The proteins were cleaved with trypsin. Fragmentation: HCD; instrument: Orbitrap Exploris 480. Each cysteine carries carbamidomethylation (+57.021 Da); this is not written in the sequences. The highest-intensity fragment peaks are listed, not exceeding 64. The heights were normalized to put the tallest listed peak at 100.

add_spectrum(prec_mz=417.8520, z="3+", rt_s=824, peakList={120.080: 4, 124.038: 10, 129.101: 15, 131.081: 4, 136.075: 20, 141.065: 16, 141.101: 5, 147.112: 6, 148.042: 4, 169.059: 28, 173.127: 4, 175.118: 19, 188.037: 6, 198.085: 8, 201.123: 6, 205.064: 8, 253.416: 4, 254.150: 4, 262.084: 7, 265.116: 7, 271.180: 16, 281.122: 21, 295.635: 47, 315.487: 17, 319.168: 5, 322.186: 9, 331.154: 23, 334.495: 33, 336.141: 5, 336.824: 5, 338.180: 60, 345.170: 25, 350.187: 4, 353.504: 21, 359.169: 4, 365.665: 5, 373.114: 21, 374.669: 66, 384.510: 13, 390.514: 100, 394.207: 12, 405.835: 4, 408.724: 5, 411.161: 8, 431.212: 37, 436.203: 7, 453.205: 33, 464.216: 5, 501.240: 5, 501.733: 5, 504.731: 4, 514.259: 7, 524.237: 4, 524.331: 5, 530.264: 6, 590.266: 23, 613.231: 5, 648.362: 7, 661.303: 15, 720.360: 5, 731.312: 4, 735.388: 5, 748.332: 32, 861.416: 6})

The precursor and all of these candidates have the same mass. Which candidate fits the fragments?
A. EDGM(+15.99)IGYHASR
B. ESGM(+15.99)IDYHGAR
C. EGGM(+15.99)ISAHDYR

Pick C, EGGM(+15.99)ISAHDYR. b and y ion matches: 1 for A, 1 for B and 12 for C.

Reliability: 99%
Assignments:
  136.075 Y immonium
  169.059 b2-H2O
  173.127 internal IS-CO
  175.118 y1
  201.123 internal IS
  205.064 internal GM(+15.99)
  262.084 internal GGM(+15.99)
  295.635 y4++
  331.154 y5++
  336.824 y8+++
  338.180 y2
  365.665 y6-H2O++
  373.114 b4-H2O
  374.669 y6++
  411.161 internal SAHD
  431.212 y7++
  453.205 y3
  504.731 y8++
  524.237 y9-H2O++
  590.266 y4
  661.303 y5
  731.312 y6-NH3
  748.332 y6
  861.416 y7